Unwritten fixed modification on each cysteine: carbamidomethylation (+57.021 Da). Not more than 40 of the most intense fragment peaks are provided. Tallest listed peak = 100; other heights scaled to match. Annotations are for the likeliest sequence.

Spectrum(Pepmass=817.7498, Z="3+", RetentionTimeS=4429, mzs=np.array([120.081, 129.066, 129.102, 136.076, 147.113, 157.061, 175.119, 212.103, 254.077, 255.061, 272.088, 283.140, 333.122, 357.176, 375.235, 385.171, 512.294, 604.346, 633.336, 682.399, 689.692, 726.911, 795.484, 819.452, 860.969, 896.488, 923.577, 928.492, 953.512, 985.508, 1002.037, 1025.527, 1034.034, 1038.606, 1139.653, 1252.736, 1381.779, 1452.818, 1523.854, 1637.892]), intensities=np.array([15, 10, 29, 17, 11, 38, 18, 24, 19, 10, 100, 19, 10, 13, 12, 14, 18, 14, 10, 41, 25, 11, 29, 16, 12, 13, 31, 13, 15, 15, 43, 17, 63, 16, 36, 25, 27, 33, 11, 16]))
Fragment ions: 175.12: y(1) +R, 375.24: y(3) +SL, 512.29: y(4) +H, 682.40: y(6) +GL, 795.48: y(7) +L, 923.58: y(8) +K, 1038.61: y(9) +D, 1139.65: y(10) +T, 1252.74: y(11) +I, 1381.78: y(12) +E, 1452.82: y(13) +A, 726.91: y(13)^2, 1523.85: y(14) +A, 1637.89: y(15) +N, 819.45: y(15)^2, 283.14: internal PNA
Peptide candidates:
1. (carb)-QDLPNAMNAAEITDKLGLHSLR as its M+1 isotope - 0.45
2. (carb)-QDLPN(deam)AMNAAEITDKLGLHSLR - 0.35
3. (carb)-Q(deam)DLPNAMNAAEITDKLGLHSLR - 0.10
Observed mass: 2450.228 Da (M+1 peak)

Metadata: The sample comes from Homo sapiens. Sample details: clinical group: histologically normal; time: fetal; material: gut; extract: basic reversed-phase peptide fractionation; method: basic reversed-phase fractionation, LTQ Orbitrap Elite; fraction: 13. Enzyme used for proteolysis: trypsin. The fragments were produced by HCD.